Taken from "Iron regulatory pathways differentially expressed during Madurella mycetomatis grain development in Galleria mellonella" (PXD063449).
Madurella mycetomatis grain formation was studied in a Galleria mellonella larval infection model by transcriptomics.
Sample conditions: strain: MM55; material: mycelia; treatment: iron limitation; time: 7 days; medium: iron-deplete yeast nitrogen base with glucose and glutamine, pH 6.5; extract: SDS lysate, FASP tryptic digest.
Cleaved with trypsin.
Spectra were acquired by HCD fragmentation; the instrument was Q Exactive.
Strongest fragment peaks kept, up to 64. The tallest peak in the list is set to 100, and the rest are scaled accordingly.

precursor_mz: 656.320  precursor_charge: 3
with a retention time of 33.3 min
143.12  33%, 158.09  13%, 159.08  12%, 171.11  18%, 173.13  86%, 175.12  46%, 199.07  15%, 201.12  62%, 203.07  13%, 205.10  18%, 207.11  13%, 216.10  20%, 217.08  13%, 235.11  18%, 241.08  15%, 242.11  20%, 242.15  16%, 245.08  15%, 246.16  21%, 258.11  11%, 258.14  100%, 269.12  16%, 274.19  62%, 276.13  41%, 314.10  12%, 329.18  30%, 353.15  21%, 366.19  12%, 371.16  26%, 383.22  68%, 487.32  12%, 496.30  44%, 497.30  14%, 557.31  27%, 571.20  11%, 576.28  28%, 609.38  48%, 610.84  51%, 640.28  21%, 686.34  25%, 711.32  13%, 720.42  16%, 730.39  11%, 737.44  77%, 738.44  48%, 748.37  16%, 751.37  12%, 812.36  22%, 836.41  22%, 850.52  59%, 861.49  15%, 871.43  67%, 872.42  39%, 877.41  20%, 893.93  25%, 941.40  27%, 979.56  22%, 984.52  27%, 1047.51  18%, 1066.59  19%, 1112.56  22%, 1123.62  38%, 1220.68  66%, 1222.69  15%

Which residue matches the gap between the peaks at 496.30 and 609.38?
The spacing comes out at 113.08. That corresponds to leucine or isoleucine (L/I), residue mass 113.08.

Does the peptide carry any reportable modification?
No reportable modification.

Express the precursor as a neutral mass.
Computed: 1965.938 Da. Method: (m/z − 1.00728) × 3.

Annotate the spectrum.
y1-17	158.09
b2	159.08
y1	175.12
int. PGS	242.11
y2	246.16
b3-18	269.12
y3-17	366.19
int. EPGS	371.16
y3	383.22
y4	496.30
y5	609.38
y11^2	610.84
y6-17	720.42
y6	737.44
y7	850.52
y8	979.56
y9	1066.59
y10	1123.62
y11	1220.68

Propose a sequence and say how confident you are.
{"ASQESDEPGSEIQLIHAR": 0.99}

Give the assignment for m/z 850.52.
m/z 850.52: y7, the last 7 residues (IQLIHAR), charge 1+.

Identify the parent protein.
Pre-mRNA-splicing factor RSE1 (MMYC01_207058, A0A175VYQ0), residues 1056 to 1073.